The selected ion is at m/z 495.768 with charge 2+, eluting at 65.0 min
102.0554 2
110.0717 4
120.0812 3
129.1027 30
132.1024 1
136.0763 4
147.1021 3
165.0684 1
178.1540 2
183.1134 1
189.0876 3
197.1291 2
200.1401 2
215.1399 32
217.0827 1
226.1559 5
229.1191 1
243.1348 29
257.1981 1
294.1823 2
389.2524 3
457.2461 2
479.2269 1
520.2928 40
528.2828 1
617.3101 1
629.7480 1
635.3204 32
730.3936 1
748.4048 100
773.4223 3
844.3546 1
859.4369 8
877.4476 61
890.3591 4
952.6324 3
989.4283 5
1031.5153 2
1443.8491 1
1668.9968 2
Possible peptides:
1) IELDMRTI 99%
Chemical formula: C42H75N11O14S
Calculated monoisotopic mass: 989.5216 Da
Matched intensity: 78%
Cleavages seen: 6 of 7
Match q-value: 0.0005
Precursor neutral mass: 989.521 Da
Residues the ladder does not order: R6-T7
Marked peaks:
102.0554 2 E immonium
110.0717 4 unassigned
120.0812 3 unassigned
129.1027 30 unassigned
132.1024 1 y1
136.0763 4 unassigned
147.1021 3 unassigned
165.0684 1 unassigned
178.1540 2 unassigned
183.1134 1 unassigned
189.0876 3 unassigned
197.1291 2 unassigned
200.1401 2 unassigned
215.1399 32 a2
217.0827 1 unassigned
226.1559 5 unassigned
229.1191 1 int LD
243.1348 29 b2
257.1981 1 unassigned
294.1823 2 unassigned
389.2524 3 y3
457.2461 2 unassigned
479.2269 1 unassigned
520.2928 40 y4
528.2828 1 unassigned
617.3101 1 y5-H2O
629.7480 1 unassigned
635.3204 32 y5
730.3936 1 y6-H2O
748.4048 100 y6
773.4223 3 unassigned
844.3546 1 unassigned
859.4369 8 b7
877.4476 61 y7
890.3591 4 unassigned
952.6324 3 unassigned
989.4283 5 unassigned
1031.5153 2 unassigned
1443.8491 1 unassigned
1668.9968 2 unassigned

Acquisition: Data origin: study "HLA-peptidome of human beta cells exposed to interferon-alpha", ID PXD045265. Taxon: Homo sapiens. No enzymatic digestion preceded the measurement of these peptides. Instrument = Q Exactive HF.